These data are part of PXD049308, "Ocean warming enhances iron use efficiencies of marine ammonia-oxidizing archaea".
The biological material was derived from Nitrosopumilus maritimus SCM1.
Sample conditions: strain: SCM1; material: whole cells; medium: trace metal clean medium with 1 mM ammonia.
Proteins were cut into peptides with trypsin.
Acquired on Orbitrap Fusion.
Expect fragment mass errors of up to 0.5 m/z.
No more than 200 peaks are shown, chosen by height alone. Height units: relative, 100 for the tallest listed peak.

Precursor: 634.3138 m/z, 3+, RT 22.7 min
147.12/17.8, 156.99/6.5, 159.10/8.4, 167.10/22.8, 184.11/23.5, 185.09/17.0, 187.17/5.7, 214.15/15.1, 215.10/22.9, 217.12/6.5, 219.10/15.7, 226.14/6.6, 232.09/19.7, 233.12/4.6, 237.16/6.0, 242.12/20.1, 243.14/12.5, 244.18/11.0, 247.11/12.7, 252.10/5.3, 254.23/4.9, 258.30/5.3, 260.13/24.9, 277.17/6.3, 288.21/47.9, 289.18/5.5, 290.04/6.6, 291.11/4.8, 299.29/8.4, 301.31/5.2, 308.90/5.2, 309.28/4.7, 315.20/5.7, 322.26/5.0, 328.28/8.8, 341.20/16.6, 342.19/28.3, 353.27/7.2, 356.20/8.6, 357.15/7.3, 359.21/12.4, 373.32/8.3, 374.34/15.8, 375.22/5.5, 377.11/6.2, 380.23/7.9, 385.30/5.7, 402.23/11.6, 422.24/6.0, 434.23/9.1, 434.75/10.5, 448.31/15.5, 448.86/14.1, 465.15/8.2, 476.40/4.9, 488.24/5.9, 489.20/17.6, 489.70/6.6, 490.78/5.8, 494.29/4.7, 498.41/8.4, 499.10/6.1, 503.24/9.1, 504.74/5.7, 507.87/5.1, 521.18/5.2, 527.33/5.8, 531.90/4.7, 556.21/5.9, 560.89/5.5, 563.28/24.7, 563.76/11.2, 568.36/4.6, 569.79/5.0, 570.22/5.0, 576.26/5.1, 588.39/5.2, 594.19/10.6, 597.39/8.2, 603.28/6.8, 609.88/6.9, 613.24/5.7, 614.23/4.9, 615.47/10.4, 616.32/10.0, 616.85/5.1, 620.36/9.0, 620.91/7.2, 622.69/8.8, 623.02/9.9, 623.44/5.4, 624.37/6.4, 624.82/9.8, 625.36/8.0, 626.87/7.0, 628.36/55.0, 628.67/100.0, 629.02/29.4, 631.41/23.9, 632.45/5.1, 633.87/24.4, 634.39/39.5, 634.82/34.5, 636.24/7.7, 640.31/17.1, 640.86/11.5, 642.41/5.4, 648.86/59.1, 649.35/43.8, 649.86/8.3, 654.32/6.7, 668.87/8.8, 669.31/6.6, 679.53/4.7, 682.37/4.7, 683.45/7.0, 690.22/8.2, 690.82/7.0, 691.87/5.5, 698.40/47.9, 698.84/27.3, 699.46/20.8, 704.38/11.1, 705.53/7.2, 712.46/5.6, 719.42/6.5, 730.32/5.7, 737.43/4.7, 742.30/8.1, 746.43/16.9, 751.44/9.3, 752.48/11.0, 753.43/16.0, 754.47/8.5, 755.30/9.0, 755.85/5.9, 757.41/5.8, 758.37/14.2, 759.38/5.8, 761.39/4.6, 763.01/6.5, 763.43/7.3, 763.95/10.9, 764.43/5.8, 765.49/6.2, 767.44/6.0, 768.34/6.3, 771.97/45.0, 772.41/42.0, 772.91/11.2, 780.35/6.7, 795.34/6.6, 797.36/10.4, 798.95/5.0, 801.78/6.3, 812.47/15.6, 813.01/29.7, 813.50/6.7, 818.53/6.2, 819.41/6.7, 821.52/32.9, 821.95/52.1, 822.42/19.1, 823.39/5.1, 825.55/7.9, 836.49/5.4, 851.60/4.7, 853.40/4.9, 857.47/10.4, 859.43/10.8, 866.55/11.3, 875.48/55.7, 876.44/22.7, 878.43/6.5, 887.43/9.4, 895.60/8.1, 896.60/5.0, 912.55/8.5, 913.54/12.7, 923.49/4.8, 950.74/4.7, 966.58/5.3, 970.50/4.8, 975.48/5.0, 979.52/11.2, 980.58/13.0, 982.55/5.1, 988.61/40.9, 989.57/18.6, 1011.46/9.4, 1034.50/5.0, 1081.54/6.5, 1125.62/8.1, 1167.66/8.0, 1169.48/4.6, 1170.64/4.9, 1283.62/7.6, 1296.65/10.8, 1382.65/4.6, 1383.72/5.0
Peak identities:
  147.12 y(1) +K
  374.34 y(3) +NL
  503.24 y(4) +E
  631.41 y(5) +Q
  746.43 y(6) +D
  875.48 y(7) +E
  988.61 y(8) +I
  1125.62 y(9) +H
  563.28 y(9)^2
  620.36 y(10)^2 +N
  1296.65 y(11) +G
  648.86 y(11)^2
  698.40 y(12)^2 +V
  771.97 y(13)^2 +F
  260.13 b(2) +QM
  359.21 b(3) +V
  913.54 b(8)
  857.47 y(7)-H2O
  242.12 b(2)-H2O
  341.20 b(3)-H2O
  342.19 b(3)-NH3
  488.24 b(4)-H2O
  588.39 b(5)-NH3
  448.31 b(8)-H2O^2
  812.47 b(14)-H2O^2 or y(14)-H2O^2
  821.52 y(14)^2 or b(14)^2
  628.67 precursor-H2O^3
  375.22 y(3) M+1
  632.45 y(5) M+1
  876.44 y(7) M+1
  989.57 y(8) M+1
Match: QMVFVGNHIEDQENLK
Confidence in the match: very high, 99%
Not ruled out: none
Formula: C82H129N23O27S | Calculated mass: 1899.9149 Da | Error: +2.5 ppm | Bonds covered: 13 of 15 | Source protein: ABC-type phosphate/phosphonate transport system periplasmic component-like protein (Nmar_0250, A9A318) | Taxon: Nitrosopumilus maritimus